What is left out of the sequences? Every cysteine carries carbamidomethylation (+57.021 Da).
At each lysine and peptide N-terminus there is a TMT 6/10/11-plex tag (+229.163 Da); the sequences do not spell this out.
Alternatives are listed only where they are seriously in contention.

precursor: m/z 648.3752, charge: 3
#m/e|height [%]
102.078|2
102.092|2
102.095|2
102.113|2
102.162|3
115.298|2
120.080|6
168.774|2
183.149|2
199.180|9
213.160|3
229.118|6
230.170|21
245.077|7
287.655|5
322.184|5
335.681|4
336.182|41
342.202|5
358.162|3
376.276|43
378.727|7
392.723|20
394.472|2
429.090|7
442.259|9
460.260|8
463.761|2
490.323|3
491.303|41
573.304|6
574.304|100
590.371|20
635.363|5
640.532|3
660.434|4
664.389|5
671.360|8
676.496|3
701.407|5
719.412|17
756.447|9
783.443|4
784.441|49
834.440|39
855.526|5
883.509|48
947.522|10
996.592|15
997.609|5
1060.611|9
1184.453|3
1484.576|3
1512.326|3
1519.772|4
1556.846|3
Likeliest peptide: TENPLVLIDEVDK, probability 99%
From protein: Lon protease homolog, mitochondrial (Lonp1, Q924S5)
Residues: 572-584
Organism: Rattus norvegicus
Neutral mass: 1942.104 Da
Residues the ladder does not order: T1-E2
Peak labels: 213.16 = int LV; 229.12 = int ID; 230.17 = cleaved tag; 245.08 = int DE; 342.20 = int LID; 358.16 = int IDE; 376.28 = y1; 460.26 = b2; 491.30 = y2; 574.30 = b3; 590.37 = y3; 671.36 = b4; 701.41 = y4-18; 719.41 = y4; 756.45 = a5; 784.44 = b5; 834.44 = y5; 883.51 = b6; 947.52 = y6; 996.59 = b7; 1060.61 = y7

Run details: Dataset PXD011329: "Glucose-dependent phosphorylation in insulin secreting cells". Sample: Rattus norvegicus. The sample: strain: INS-1E; material: cell lysate; medium: Krebs-Ringer bicarbonate HEPES buffer; multiplexed conditions: high glucose 16.7 mM and low glucose 2.5 mM at 5, 30 and 60 min. The protease used was trypsin. Data were collected on LTQ Orbitrap Elite.